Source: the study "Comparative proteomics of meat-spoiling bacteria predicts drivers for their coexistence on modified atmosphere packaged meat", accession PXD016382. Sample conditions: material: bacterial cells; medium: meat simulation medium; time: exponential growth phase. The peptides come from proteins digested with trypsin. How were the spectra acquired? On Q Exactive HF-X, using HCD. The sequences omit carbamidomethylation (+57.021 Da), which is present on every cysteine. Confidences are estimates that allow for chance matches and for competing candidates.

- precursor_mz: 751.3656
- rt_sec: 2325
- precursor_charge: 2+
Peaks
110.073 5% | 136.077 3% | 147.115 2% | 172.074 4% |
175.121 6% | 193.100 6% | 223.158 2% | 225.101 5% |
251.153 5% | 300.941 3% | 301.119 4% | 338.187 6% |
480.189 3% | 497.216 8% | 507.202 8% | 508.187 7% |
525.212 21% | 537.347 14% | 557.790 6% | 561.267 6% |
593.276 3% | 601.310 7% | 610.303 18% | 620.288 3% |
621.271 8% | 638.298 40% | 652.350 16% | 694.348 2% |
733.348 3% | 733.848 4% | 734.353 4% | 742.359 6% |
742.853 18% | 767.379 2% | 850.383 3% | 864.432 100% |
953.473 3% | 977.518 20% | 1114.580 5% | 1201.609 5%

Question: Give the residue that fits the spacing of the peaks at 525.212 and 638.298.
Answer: The interval measures 113.086 and matches leucine or isoleucine (L/I), residue mass 113.084.

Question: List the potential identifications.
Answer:
1. NGESHLPDGSFSVR (confident, 99%)

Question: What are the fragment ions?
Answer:
y1 175.121
y6 652.350
y7 767.379
y8 864.432
y9 977.518
y10 1114.580
y10 2+ 557.790
y11 1201.609
y11 2+ 601.310
y13 2+ 694.348
b2 172.074
b3 301.119
b5 525.212
b6 638.298
b8 850.383
b5-H2O 507.202
b5-NH3 508.187
b6-H2O 620.288
b6-NH3 621.271
a5 497.216
a6 610.303
precursor-H2O 2+ 742.359
precursor-NH3 2+ 742.853
int HL-CO 223.158
int SH 225.101
int HL 251.153
int SHL 338.187
imm(H) 110.073

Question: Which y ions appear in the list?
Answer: y1, y6, y7, y8, y9, y10, y11 and y13.

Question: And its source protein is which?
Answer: Organic hydroperoxide resistance protein (MX635_09765, A0AAW8RC48, Carnobacterium divergens), residues 19 to 32 (other genes whose proteins hold it: 1).